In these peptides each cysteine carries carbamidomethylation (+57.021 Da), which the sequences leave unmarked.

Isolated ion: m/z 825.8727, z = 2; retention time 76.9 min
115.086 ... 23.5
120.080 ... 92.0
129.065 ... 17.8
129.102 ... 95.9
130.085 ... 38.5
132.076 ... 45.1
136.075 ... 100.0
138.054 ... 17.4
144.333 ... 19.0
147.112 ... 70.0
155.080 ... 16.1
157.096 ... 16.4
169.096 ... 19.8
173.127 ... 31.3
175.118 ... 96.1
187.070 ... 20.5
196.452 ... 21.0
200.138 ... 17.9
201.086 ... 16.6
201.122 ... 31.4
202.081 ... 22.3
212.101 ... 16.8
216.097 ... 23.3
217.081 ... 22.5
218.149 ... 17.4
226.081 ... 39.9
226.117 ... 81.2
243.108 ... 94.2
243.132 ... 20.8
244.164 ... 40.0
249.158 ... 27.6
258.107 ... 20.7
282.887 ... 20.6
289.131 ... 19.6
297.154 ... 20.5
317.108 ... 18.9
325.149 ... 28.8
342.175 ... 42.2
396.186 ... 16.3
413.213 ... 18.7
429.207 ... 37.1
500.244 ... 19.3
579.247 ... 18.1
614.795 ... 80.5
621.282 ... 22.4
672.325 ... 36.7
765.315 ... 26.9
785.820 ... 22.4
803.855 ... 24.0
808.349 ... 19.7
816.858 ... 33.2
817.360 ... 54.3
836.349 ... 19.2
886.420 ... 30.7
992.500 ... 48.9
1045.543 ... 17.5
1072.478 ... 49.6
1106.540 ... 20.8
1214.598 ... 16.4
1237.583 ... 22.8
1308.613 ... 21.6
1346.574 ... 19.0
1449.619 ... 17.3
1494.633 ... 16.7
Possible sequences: {"YSGDRGEAGFTGFMR": "probable, 90%"}
Modified residues: none
Monoisotopic mass: 1649.7256 Da
Explained intensity: 31%
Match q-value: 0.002
Species: Sparus aurata
Observed mass: 1649.731 Da
Residues the ladder does not order: Y1-D4, G6-E7, G9-M14
Peak identities:
* 175.118 = y1
* 886.420 = y8
* 1072.478 = y10
* 614.795 = y11++
* 579.247 = b5
* 765.315 = b7
* 836.349 = b8
* 289.131 = y2-NH3
* 808.349 = a8
* 816.858 = prec-H2O++
* 817.360 = prec-NH3++
* 258.107 = internal-GEA
* 120.080 = imm(F)
* 136.075 = imm(Y)

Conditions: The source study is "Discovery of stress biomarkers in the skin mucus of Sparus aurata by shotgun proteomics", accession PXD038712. Sample origin: Sparus aurata. Sample conditions: material: skin mucus; treatment: hypoxia. The proteins underwent trypsin digestion. For these measurements the instrument was Q Exactive.